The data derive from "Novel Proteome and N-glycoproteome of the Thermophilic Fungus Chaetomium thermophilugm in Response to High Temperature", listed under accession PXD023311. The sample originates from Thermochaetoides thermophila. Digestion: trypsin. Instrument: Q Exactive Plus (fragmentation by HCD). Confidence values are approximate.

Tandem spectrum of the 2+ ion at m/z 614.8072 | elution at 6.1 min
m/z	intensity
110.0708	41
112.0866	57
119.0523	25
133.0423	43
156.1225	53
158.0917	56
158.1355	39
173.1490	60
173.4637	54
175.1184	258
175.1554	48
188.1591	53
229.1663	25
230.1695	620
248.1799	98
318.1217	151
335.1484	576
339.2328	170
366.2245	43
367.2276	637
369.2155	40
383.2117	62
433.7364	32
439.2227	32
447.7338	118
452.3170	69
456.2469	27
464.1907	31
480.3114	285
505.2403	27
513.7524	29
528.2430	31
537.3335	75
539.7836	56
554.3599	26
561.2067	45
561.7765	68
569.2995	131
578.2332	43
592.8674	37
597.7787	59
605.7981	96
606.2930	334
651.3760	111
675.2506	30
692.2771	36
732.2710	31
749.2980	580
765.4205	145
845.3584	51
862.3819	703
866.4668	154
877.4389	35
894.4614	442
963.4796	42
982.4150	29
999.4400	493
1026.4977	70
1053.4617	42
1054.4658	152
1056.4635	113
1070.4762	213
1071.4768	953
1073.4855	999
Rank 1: (tmt)-HIGNNEC(cam)R (confidence 0.99)
Mods: a TMT 6/10/11-plex tag on the N-terminus and carbamidomethylation on C7
Chemical formula: C46[13C]4H82N17[15N]O16S
Error: +1.4 ppm
Share of listed intensity explained: 59%
Bonds covered: 7 of 7
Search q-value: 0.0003
From protein: Uncharacterized protein (CTHT_0011900, G0S106)
Residues: 184-191
Protein's organism: Chaetomium thermophilum
Order taken from the database: none
Ion assignments:
110.0708,Imm-H
112.0866,Imm-R-NH3
133.0423,Imm-C(cam)
158.0917,y1-NH3
175.1184,y1
230.1695,tag ion
318.1217,y2-NH3
335.1484,y2
339.2328,a1
367.2276,b1
383.2117,b5^2+
439.2227,b6-NH3^2+
447.7338,b6^2+
452.3170,a2
464.1907,y3
480.3114,b2
537.3335,b3
561.2067,y4-NH3
578.2332,y4
605.7981,precursor-H2O^2+
606.2930,precursor-NH3^2+
651.3760,b4
675.2506,y5-NH3
692.2771,y5
732.2710,y6-NH3
749.2980,y6
765.4205,b5
845.3584,y7-NH3
862.3819,y7
866.4668,a6
877.4389,b6-NH3
894.4614,b6